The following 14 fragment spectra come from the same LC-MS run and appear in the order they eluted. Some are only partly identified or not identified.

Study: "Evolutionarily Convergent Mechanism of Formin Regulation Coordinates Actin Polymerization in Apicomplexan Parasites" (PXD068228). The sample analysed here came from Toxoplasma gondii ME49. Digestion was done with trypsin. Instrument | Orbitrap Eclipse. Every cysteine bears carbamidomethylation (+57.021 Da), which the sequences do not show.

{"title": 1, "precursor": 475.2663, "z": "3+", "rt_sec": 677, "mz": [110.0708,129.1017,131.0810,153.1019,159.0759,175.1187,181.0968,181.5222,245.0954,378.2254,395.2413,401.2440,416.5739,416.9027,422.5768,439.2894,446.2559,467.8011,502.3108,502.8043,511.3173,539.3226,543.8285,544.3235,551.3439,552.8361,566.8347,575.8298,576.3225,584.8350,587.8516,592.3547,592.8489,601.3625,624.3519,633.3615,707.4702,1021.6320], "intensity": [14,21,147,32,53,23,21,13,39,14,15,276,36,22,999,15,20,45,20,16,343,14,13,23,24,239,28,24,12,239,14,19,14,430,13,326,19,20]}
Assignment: unassigned

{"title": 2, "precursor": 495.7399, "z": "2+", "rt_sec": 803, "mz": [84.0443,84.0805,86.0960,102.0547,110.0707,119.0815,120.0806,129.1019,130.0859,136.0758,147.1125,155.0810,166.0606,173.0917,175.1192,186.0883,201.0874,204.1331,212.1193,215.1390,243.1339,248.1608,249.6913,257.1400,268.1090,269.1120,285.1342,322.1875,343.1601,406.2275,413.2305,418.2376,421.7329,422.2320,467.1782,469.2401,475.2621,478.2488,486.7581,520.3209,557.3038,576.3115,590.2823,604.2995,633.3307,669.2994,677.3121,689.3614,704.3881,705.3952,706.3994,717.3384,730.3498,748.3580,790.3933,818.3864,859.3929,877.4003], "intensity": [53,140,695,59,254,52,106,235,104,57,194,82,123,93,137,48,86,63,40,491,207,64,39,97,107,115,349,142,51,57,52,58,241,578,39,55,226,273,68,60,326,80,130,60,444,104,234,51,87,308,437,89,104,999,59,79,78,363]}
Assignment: EALSGEAEGK - 0.80
Peak assignments: 147.11 [y1], 204.13 [y2], 590.28 [y6], 677.31 [y7], 790.39 [y8], 201.09 [b2], 129.10 [y1-H2O], 130.09 [y1-NH3], 102.05 [a1], 173.09 [a2], 84.04 [imm E-H2O], 84.08 [imm K-NH3], 86.10 [imm L/I]

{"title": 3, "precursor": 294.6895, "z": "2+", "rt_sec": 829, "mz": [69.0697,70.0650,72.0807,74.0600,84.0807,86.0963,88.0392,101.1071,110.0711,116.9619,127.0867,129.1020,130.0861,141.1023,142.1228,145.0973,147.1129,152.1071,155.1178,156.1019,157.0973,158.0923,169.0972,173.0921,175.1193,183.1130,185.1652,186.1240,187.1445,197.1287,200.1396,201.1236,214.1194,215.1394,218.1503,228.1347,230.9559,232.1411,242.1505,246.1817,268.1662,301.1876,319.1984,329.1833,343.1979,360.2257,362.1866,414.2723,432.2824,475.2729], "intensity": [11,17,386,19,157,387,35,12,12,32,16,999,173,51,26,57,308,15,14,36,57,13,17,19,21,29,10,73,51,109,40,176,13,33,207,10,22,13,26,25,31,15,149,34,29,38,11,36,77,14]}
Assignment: unknown

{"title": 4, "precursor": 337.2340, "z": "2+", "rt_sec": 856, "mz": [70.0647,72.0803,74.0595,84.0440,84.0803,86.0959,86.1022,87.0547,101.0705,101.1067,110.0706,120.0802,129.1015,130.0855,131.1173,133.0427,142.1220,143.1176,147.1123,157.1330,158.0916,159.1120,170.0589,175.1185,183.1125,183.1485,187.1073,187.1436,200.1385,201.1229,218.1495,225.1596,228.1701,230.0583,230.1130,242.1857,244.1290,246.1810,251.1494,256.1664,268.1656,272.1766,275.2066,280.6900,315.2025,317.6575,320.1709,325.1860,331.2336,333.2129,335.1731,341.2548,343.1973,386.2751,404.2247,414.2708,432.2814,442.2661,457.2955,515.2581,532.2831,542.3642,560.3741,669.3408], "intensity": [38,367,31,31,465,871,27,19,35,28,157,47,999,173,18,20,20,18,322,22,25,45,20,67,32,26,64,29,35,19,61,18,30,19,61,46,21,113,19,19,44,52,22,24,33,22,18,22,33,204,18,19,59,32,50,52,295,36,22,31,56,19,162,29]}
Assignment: no reliable match

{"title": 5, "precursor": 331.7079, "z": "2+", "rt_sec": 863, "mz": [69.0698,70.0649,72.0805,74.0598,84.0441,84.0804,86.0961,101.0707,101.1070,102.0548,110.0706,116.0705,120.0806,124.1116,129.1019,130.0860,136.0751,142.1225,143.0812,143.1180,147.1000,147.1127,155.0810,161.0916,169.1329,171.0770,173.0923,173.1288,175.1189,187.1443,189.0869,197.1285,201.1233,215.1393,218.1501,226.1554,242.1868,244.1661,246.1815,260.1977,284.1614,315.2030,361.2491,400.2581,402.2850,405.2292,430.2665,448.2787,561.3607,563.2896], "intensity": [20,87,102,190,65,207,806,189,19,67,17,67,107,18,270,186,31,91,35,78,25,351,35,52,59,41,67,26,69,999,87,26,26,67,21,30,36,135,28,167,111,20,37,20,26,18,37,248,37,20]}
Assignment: no peptide assigned

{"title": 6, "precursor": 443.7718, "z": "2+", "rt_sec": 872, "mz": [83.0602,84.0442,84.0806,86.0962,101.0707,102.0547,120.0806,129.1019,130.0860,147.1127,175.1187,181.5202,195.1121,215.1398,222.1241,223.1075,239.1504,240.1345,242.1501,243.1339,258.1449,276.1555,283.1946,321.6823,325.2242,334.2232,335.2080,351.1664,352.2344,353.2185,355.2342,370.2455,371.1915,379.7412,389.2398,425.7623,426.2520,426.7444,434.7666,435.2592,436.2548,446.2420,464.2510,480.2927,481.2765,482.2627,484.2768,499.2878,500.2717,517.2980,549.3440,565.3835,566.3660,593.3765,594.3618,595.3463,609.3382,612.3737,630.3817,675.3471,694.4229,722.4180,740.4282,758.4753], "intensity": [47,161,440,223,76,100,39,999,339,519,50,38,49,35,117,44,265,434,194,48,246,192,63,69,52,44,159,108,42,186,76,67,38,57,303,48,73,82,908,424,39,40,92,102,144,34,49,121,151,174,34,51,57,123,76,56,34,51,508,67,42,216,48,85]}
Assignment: KQLGALEK - 0.75
Peak assignments: 147.11 [y1], 276.16 [y2], 389.24 [y3], 517.30 [y5], 630.38 [y6], 370.25 [b3], 740.43 [b7], 129.10 [y1-H2O], 130.09 [y1-NH3], 258.14 [y2-H2O], 499.29 [y5-H2O], 500.27 [y5-NH3], 612.37 [y6-H2O], 239.15 [b2-H2O], 240.13 [b2-NH3], 352.23 [b3-H2O], 353.22 [b3-NH3], 480.29 [b5-H2O], 481.28 [b5-NH3], 593.38 [b6-H2O], 594.36 [b6-NH3], 722.42 [b7-H2O], 434.77 [parent-H2O^2], 435.26 [parent-NH3^2], 215.14 [internal LE-CO], 242.15 [internal QL], 243.13 [internal LE], 355.23 [internal LGAL], 371.19 [internal GALE], 84.04 [imm E-H2O], 84.08 [imm K-NH3], 86.10 [imm L/I], 101.07 [imm Q], 102.05 [imm E]

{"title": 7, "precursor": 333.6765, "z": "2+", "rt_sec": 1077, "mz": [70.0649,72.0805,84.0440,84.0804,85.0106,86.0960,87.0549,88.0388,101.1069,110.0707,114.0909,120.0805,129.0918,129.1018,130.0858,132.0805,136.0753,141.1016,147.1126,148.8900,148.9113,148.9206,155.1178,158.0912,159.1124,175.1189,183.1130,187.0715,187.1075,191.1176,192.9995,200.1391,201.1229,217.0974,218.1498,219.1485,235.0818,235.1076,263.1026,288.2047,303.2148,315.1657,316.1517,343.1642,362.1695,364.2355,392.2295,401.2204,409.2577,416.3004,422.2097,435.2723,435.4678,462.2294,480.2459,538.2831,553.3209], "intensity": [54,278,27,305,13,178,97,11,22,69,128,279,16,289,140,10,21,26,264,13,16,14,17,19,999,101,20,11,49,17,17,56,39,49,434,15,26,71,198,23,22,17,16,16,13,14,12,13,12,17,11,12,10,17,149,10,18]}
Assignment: unidentified

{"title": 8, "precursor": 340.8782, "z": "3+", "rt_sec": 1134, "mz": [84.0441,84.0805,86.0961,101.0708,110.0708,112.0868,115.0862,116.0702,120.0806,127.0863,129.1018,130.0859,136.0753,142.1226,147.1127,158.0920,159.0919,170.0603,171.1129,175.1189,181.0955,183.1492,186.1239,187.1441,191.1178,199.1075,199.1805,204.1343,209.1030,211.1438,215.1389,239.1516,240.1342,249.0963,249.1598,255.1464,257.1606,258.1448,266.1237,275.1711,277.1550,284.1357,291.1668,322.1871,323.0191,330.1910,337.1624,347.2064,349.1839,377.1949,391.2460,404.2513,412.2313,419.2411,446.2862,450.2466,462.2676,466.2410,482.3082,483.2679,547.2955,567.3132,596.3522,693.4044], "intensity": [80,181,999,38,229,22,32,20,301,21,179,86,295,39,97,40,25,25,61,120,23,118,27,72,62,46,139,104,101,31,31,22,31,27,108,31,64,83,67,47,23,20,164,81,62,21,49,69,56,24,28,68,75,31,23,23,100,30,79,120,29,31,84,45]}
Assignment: LITPIAHQK - 0.98
Modified residues: none | Elemental formula: C47H81N13O12 | Precursor mass error: +0.0 ppm | Residues whose order the peaks leave open: L1-T3
Peak assignments: 147.11 [y1], 275.17 [y2], 412.23 [y3], 483.27 [y4], 596.35 [y5], 693.40 [y6], 347.21 [y6^2], 129.10 [y1-H2O], 130.09 [y1-NH3], 257.16 [y2-H2O], 258.14 [y2-NH3], 466.24 [y4-NH3], 199.18 [a2], 322.19 [internal IAH], 337.16 [internal AHQ], 419.24 [internal PIAH], 450.25 [internal IAHQ], 547.30 [internal PIAHQ], 84.04 [imm Q-NH3], 84.08 [imm K-NH3], 86.10 [imm L/I], 101.07 [imm Q], 110.07 [imm H]

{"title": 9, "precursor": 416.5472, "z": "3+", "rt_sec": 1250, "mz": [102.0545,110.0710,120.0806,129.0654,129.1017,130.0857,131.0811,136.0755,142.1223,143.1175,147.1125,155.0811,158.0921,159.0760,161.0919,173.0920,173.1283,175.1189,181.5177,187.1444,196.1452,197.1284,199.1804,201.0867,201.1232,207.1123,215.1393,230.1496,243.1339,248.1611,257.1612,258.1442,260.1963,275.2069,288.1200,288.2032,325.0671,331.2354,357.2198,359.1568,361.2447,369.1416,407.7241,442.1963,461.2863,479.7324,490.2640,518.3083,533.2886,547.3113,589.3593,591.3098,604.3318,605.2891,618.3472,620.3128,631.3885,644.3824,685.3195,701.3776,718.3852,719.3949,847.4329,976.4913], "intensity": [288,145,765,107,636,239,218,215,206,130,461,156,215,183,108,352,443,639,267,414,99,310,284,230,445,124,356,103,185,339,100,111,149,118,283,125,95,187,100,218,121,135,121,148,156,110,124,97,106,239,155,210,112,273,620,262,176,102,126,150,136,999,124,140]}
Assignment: ASLEEQEWKK - 0.90
Modified residues: none | Elemental formula: C55H86N14O19 | Precursor mass error: +0.3 ppm | Residues whose order the peaks leave open: A1-S2, L3-E4, Q6-E7
Peak assignments: 147.11 [y1], 275.21 [y2], 461.29 [y3], 718.39 [y5], 847.43 [y6], 159.08 [b2], 129.10 [y1-H2O], 130.09 [y1-NH3], 479.73 [y7-H2O^2], 131.08 [a2], 102.05 [imm E]

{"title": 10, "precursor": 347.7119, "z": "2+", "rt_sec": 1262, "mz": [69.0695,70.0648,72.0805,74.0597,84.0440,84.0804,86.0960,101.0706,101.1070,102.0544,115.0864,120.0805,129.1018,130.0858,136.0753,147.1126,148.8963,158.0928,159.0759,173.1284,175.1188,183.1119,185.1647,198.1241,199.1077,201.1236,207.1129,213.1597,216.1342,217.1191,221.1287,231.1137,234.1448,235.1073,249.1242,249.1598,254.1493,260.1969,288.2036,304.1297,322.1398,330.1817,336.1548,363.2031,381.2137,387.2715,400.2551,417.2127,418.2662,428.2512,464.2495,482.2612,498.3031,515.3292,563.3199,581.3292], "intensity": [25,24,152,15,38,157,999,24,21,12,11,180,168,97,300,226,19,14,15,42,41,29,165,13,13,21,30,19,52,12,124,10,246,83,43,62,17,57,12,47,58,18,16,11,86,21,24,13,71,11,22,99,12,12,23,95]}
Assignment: unidentified

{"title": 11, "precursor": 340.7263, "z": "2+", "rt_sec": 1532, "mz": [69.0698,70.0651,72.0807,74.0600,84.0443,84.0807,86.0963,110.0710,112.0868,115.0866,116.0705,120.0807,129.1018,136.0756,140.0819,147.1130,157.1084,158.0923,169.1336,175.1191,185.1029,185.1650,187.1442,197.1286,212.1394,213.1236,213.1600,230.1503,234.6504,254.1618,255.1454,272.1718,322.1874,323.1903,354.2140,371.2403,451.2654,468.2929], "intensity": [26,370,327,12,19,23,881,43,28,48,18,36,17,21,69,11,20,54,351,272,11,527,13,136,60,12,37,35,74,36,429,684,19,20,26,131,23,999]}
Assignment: none found

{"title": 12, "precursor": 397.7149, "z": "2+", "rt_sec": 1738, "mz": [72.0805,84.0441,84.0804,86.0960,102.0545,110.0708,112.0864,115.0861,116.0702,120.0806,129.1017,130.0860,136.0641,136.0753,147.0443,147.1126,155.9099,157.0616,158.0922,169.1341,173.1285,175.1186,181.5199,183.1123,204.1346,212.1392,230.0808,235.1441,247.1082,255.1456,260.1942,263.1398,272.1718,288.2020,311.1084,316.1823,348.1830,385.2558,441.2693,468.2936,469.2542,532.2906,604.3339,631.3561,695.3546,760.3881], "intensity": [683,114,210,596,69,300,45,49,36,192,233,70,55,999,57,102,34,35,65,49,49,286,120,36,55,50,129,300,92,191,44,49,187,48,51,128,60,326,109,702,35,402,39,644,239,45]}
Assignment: no peptide assigned

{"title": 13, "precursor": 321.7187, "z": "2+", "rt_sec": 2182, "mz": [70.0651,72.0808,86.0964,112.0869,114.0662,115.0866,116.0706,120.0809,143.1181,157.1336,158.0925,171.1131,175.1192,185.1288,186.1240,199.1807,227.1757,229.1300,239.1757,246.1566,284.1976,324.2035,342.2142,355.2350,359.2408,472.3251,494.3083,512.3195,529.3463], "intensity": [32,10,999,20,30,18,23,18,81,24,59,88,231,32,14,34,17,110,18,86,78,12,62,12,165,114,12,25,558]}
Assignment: unknown

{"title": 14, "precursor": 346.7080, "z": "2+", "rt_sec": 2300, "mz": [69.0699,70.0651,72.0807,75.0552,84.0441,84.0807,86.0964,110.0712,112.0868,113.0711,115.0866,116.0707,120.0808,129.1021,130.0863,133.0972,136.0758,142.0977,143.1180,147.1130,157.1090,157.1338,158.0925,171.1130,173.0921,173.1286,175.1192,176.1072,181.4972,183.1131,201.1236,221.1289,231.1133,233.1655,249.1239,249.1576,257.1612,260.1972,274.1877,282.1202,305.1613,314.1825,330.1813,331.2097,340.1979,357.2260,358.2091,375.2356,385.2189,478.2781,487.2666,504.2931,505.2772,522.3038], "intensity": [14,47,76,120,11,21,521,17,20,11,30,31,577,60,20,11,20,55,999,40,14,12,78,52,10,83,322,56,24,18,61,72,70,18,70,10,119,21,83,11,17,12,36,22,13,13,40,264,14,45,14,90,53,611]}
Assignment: no reliable match